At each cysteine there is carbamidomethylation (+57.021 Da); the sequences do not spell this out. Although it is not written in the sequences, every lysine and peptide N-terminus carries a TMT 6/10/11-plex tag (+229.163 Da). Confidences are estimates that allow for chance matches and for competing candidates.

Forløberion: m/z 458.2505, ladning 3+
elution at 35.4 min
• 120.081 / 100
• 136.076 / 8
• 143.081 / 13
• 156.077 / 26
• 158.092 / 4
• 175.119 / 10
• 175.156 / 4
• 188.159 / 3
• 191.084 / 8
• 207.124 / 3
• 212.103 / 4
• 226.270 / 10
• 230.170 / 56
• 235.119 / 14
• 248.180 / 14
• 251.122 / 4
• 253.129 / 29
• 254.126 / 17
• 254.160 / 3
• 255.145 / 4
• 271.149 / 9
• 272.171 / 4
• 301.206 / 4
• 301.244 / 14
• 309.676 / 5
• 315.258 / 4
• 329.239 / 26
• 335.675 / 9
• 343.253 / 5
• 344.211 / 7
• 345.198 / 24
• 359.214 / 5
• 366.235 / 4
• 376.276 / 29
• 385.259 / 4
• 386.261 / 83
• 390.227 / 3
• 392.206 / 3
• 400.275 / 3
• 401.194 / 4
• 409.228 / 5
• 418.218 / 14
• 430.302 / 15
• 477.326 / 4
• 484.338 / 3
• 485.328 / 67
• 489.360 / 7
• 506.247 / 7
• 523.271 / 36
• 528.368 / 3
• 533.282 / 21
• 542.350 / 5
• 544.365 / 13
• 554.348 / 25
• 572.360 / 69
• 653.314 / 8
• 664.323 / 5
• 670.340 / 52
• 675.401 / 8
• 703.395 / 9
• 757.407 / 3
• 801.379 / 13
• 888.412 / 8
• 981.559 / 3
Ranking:
* VGVSMFNRPH | 99%
Modifications: only the fixed ones
Molecular formula: C58[13C]4H98N17[15N]O15S
Theoretical neutral mass: 1371.7284 Da
Error: +0.9 ppm
Share of listed intensity explained: 72%
Protein match: Transmembrane protein 14C (TMEM14C, Q9P0S9)
Protein positions: 103-112
Observed mass: 1371.730 Da
Stretches of unproven order: none
Interpreted peaks: imm(F) (120.081), b2 (386.261), b4 (572.360), b3 (485.328), cleaved tag (230.170), y5 (670.340), y4 (523.271), y2 (253.129), y1 (156.077), b1 (329.239), b4-H2O (554.348), a1 (301.244), y2-H2O (235.119), int. FNR (418.218), y6 (801.379), a4 (544.365), y5 2+ (335.675), b5 (703.395), int. NR (271.149), a5 (675.401), y7 (888.412), y5-NH3 (653.314), y4-NH3 (506.247), y3 (409.228), y6 2+ (401.194), y3-NH3 (392.206), int. RP (254.160)

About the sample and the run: The origin of the sample is Homo sapiens. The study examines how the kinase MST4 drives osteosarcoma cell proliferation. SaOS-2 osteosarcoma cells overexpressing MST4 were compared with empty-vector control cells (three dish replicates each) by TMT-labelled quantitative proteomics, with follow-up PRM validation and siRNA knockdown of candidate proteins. Sample details: strain: SaOS-2; material: osteosarcoma cells; tmt mix: MST4 overexpression and empty vector control, three replicates each. Protein cleavage by trypsin. Which instrument and fragmentation? Orbitrap Fusion and HCD.